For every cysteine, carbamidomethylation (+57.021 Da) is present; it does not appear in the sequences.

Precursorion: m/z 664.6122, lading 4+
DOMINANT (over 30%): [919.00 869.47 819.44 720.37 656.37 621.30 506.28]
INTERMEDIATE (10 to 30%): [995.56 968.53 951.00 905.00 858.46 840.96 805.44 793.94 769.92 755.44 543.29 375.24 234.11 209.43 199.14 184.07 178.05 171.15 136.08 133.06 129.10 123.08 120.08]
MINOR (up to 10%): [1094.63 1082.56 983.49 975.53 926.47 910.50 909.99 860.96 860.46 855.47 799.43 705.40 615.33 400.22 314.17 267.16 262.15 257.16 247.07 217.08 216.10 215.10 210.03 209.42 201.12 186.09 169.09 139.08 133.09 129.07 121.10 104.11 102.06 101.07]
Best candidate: KQSAAGLVGQELAREAAGVVVDMIRS
Estimated confidence: 99%
PTMs: none
Calculated monoisotopic mass: 2654.4174 Da
Mass error: +0.9 ppm
Observed mass: 2654.420 Da
Order not shown by the fragments: K1-Q2, S3-G6, L12-R14, R25-S26
Matched peaks: 262.15 y2 | 375.24 y3 | 506.28 y4 | 621.30 y5 | 720.37 y6 | 819.44 y7 | 975.53 y9 | 793.94 y15++ | 858.46 y16++ | 615.33 y17+++ | 951.00 y18++ | 257.16 b2 | 543.29 b6 | 656.37 b7 | 755.44 b8 | 705.40 b14++ | 769.92 b15++ | 805.44 b16++ | 840.96 b17++ | 869.47 b18++ | 919.00 b19++ | 968.53 b20++ | 860.46 b18-H2O++ | 860.96 b18-NH3++ | 909.99 b19-H2O++ | 129.07 int. AG | 171.15 int. VV-CO | 186.09 int. GQ | 199.14 int. VV | 215.10 int. VD | 216.10 int. QS | 247.07 int. DM | 314.17 int. ELA | 101.07 Imm-Q | 102.06 Imm-E | 910.50 b19-H2O++ iso1

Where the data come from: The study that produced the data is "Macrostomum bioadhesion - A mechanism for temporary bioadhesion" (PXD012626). The specimen is from Macrostomum lignano. Experimental condition: strain: DV1; material: tail tissue; extract: deglycosylated. The peptides come from proteins digested with Lys-N. Mass spectrometer Q Exactive, fragmentation HCD.